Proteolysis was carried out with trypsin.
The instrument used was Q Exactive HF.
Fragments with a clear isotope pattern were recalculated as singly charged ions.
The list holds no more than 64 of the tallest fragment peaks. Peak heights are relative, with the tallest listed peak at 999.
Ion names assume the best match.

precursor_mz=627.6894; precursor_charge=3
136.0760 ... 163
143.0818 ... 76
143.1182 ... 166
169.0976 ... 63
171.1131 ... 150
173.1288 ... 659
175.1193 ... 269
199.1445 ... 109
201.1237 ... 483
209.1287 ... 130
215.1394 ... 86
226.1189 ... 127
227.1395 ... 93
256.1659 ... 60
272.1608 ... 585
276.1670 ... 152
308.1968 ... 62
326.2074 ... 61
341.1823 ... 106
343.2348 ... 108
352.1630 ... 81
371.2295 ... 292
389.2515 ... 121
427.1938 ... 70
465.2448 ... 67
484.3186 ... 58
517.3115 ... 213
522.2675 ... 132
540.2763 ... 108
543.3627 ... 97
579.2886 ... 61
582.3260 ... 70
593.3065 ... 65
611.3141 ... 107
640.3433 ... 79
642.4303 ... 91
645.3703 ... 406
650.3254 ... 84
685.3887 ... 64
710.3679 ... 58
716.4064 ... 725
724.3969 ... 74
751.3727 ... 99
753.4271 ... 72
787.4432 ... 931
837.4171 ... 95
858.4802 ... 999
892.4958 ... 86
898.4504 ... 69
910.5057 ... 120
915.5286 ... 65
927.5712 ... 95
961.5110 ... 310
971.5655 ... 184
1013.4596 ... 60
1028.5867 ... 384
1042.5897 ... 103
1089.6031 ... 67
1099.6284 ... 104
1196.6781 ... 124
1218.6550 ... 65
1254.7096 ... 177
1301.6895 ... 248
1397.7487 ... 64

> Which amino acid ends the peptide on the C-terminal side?
Arginine, R.

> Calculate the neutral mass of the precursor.
In daltons, 1880.046, from (m/z − 1.00728) × 3.

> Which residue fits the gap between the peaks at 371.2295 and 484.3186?
Between the peaks lies a gap of 113.0891, matching leucine or isoleucine (L/I), for which the residue mass is 113.0841.

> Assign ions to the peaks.
175.1193 y1, 276.1670 y2, 389.2515 y3, 517.3115 y4, 645.3703 y5, 716.4064 y6, 787.4432 y7, 858.4802 y8, 971.5655 y9, 1028.5867 y10, 1099.6284 y11, 1196.6781 y12, 1397.7487 y15, 201.1237 b2, 272.1608 b3, 371.2295 b4, 484.3186 b5, 685.3887 b8, 910.5057 b11, 892.4958 b11-H2O, 173.1288 a2, 343.2348 a4, 143.0818 AA internal, 143.1182 VA-CO internal, 169.0976 PA internal, 171.1131 VA internal, 215.1394 LT internal, 226.1189 GPA internal, 256.1659 LAA internal

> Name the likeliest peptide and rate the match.
TVAVIGSGPAGLAAAQQLTR [firm]

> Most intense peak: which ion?
m/z 858.4802 is labelled y8, which refers to the last 8 residues (AAAQQLTR), charge 1+.